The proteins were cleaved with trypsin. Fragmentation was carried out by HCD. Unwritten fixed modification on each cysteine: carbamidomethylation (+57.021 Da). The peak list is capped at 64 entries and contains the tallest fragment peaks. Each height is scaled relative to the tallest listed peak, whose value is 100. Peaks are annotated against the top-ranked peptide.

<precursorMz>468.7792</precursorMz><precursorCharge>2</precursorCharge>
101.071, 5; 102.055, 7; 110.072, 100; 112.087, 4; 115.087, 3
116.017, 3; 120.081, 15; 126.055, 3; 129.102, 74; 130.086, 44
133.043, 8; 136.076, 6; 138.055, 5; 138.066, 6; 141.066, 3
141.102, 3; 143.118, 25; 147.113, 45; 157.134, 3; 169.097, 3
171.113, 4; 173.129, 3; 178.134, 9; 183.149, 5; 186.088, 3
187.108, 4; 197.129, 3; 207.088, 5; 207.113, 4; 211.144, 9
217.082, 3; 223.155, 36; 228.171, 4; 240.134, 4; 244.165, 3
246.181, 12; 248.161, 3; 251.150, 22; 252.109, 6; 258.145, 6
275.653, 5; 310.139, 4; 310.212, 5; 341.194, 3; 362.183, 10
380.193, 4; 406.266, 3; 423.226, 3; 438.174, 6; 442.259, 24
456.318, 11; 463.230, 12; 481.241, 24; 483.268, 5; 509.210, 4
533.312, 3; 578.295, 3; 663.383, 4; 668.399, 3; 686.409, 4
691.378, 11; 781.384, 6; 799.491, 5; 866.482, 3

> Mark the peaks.
  102.055 imm(E)
  110.072 imm(H)
  129.102 y1-H2O
  130.086 y1-NH3
  147.113 y1
  183.149 PL-CO internal
  211.144 PL internal
  223.155 a2
  228.171 y2-H2O
  246.181 y2
  251.150 b2
  310.212 PLV internal
  362.183 b3-H2O
  380.193 b3
  456.318 y4
  463.230 b4-H2O
  481.241 b4
  578.295 b5
  663.383 a6
  668.399 y6-H2O
  686.409 y6
  691.378 b6
  799.491 y7

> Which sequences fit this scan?
- HIETPLVK | 99%

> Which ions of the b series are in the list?
b2, b3, b4, b5 and b6.

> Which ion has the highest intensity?
That peak, m/z 110.072, is imm(H): the immonium ion of histidine.

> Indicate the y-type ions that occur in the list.
y1, y2, y4, y6 and y7.

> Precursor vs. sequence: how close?
The m/z calculates to 468.7793, so the error is -0.2 ppm.